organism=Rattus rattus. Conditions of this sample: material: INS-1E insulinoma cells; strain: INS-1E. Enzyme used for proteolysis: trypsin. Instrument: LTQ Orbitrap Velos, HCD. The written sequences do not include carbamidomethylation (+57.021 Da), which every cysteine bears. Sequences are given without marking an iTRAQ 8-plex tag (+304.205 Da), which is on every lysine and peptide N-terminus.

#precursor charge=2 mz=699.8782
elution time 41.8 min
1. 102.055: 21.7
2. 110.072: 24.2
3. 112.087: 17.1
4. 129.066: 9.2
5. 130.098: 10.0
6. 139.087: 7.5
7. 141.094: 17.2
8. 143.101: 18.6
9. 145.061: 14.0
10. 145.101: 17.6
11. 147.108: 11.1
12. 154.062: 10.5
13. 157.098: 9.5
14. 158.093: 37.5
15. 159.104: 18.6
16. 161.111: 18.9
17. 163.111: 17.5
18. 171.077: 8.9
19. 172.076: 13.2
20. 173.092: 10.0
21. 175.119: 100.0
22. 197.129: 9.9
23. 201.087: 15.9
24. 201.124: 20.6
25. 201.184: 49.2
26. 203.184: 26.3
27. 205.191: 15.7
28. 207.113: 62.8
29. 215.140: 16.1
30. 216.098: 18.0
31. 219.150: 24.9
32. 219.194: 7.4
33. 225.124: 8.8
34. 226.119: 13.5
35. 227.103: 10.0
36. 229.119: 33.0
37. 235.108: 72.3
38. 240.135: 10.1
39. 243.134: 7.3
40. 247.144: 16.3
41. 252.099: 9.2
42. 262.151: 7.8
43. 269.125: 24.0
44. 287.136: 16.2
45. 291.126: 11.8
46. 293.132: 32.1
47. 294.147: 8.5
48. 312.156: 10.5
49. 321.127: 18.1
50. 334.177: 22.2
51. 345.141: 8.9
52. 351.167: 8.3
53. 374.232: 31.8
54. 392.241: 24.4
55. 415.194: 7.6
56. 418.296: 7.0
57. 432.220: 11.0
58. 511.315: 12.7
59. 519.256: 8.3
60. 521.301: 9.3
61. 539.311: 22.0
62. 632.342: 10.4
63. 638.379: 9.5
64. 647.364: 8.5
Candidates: {"SFVELSGAER": "99%"}
Modifications: only the fixed ones | Monoisotopic mass: 1397.7457 Da | Mass error: -2.8 ppm | Backbone bonds with an ion: 7 of 9 | Protein: Nucleoporin 160 (Nup160, D3ZBL6) | Residues: 10-19 | Order taken from the database: G7-E9
Ion assignments: 102.055 (imm(E)) | 112.087 (imm(R-NH3)) | 158.093 (y1-NH3) | 175.119 (y1) | 216.098 (internal SGA) | 287.136 (y2-NH3) | 345.141 (internal SGAE) | 392.241 (b1) | 415.194 (y4-NH3) | 432.220 (y4) | 511.315 (a2) | 519.256 (y5) | 521.301 (b2-H2O) | 539.311 (b2) | 632.342 (y6) | 638.379 (b3)